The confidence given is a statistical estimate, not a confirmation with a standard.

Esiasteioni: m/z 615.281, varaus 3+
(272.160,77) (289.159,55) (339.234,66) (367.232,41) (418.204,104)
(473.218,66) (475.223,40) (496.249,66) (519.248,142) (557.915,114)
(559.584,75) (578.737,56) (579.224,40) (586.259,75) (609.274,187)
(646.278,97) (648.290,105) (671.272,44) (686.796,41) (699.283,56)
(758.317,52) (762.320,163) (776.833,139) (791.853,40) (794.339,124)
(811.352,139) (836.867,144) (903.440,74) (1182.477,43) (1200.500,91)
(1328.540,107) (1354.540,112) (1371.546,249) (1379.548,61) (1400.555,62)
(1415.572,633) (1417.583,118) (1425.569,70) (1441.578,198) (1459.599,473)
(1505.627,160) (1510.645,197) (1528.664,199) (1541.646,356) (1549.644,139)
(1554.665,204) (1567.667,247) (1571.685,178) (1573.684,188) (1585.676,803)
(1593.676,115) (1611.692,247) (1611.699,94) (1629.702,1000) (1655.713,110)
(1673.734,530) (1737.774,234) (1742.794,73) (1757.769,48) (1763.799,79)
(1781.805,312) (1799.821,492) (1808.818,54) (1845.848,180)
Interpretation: GITISTAHVEYETENR plus an aluminium ion in place of three protons (+23.958 Da), site not determined
P(correct): 90%
Observed mass: 1842.821 Da
What each peak is: y14 1673.734, y12 1459.599, y13-18 1554.665, y12-18 1441.578, precursor-18(3+) 609.274, y4 519.248, y6 811.352, y6-17 794.339, y11-18 1354.540, y14-18 1655.713, y5 648.290, y3 418.204, y9 1200.500, b3 272.160, y2 289.159, y9-18 1182.477, b4-18 367.232, y11(2+) 686.796

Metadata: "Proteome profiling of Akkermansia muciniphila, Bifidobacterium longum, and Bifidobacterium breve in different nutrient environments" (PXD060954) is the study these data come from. The sample was prepared from Akkermansia muciniphila ATCC BAA-835. Experimental condition: strain: ATCC BAA-835; treatment: monoculture; medium: BHI base medium; material: cell pellet; time: 24 h. The digestion used trypsin. What were the spectra measured on? timsTOF Pro.